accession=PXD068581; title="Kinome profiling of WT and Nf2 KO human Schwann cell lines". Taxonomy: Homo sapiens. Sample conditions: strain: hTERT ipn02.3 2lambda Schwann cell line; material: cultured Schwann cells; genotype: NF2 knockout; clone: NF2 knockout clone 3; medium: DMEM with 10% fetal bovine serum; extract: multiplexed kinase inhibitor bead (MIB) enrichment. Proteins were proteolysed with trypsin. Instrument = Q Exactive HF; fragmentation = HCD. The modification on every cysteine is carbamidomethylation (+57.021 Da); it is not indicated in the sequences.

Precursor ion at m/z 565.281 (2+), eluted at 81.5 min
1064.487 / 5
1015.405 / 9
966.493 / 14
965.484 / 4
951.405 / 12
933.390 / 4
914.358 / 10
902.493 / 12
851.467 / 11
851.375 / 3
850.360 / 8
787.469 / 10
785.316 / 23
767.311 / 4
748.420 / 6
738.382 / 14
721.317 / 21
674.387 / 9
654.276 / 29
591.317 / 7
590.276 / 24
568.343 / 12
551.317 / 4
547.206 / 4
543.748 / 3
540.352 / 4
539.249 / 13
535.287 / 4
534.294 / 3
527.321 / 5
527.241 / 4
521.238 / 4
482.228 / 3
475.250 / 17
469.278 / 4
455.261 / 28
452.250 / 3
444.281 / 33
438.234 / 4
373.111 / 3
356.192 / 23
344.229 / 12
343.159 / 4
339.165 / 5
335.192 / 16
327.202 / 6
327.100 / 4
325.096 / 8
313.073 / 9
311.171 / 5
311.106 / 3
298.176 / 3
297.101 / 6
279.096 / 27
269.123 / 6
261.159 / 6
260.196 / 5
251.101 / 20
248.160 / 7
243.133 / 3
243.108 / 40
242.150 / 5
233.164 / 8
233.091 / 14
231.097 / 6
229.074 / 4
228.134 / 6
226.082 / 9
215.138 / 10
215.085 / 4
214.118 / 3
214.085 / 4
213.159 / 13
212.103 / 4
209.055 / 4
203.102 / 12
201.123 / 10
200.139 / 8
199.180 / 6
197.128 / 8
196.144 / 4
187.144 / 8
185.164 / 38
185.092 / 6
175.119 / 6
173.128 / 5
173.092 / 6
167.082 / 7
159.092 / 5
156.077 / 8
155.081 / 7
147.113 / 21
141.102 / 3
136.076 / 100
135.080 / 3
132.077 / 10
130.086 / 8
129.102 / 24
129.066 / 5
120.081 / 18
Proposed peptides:
  YDLFM(+15.99)PSLK | 80%
  YDIFM(+15.99)PSLK | 20%
Mass alone cannot separate the I and L versions.
Observed mass: 1128.547 Da
Assignments for the leading candidate: y1 (147.113), y2 (260.196), y4 (444.281), y5 (591.317), y6 (738.382), y7 (851.467), y8 (966.493), b2 (279.096), b4 (539.249), y1-H2O (129.102), y1-NH3 (130.086), y6-CH4SO (674.387), y7-CH4SO (787.469), y8-CH4SO (902.493), b4-H2O (521.238), a2 (251.101), PSL internal (298.176), Imm-F (120.081), Imm-Y (136.076)